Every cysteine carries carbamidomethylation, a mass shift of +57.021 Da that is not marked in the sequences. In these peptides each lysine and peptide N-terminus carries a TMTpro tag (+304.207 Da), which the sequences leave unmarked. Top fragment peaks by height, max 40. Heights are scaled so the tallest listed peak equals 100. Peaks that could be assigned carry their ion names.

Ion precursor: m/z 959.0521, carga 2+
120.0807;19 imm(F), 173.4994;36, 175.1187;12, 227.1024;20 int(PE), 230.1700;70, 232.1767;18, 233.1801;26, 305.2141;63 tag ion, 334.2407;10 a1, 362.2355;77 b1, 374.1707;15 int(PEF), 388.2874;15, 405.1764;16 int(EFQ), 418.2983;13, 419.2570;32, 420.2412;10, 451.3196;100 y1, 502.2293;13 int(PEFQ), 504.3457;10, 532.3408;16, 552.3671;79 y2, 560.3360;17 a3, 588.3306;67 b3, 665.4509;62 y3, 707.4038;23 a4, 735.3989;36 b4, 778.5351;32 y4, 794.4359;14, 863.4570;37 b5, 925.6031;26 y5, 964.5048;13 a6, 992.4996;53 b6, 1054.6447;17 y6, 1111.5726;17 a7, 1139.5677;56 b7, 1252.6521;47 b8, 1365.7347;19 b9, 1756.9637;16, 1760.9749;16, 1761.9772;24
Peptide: GPEFQEFLLTK, firm, 99%
PTMs: only the fixed ones
Chemical formula: C78[13C]14H143N15[15N]4O24
Precursor error: -0.4 ppm
Matched intensity: 74%
Bonds covered: 9 of 10
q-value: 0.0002
From protein: Rap1 GTPase-activating protein (Rap1gap, A0A8I5ZN32)
Position in protein: 422-432
Neutral mass: 1916.090 Da

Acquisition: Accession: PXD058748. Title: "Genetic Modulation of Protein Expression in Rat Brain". Organism of origin: Rattus norvegicus. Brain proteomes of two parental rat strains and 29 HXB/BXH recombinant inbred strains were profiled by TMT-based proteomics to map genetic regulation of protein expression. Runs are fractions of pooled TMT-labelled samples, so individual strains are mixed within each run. Sample conditions: material: whole brain. The digest was prepared with trypsin. The peptide ions were fragmented by HCD; the mass spectrometer was Orbitrap Fusion.